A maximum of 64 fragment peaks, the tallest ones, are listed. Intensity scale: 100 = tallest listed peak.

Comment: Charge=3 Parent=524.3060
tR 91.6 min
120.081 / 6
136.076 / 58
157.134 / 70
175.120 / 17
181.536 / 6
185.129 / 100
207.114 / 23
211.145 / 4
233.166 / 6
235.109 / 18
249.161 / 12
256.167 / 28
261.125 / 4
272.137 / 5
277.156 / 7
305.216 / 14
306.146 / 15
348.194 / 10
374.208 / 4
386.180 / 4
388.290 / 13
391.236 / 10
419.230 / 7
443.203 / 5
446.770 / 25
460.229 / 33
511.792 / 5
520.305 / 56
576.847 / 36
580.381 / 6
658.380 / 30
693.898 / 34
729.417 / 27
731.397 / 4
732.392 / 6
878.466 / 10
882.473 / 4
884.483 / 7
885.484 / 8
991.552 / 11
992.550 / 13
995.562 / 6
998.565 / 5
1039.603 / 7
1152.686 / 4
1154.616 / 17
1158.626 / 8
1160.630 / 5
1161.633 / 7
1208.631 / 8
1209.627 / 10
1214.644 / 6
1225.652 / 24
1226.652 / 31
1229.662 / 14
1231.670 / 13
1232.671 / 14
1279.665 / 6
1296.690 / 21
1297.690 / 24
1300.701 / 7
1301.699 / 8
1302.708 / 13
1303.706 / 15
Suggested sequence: IAAYLFK[TMTpro]GNNR, 0.99
Modifications: a TMTpro tag on K7
Calculated mass: 1569.8952 Da
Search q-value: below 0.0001
Measured neutral mass: 1569.896 Da
Fragment ions:
* 175.12 = y1
* 460.23 = y4
* 446.77 = y5++
* 1039.60 = y6
* 520.31 = y6++
* 1152.69 = y7
* 576.85 = y7++
* 658.38 = y8++
* 693.90 = y9++
* 729.42 = y10++
* 185.13 = b2
* 256.17 = b3
* 419.23 = b4
* 272.14 = y2-NH3
* 386.18 = y3-NH3
* 443.20 = y4-NH3
* 511.79 = y6-NH3++
* 157.13 = a2
* 391.24 = a4
* 207.11 = int. AY-CO
* 235.11 = int. AY
* 249.16 = int. YL-CO
* 277.16 = int. YL
* 306.15 = int. AAY
* 348.19 = int. AYL
* 580.38 = int. FK[TMTpro]
* 120.08 = imm F
* 136.08 = imm Y
* 305.22 = whole tag

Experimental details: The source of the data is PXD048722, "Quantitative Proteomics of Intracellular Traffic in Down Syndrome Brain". Sampled organism(s): Mus musculus. Conditions of this sample: strain: Ts65Dn x B6C3F1 offspring; material: cerebral cortex synaptic fraction; extract: Triton-insoluble synaptic fraction. Proteins were proteolysed with trypsin. Spectra were acquired on Orbitrap Fusion.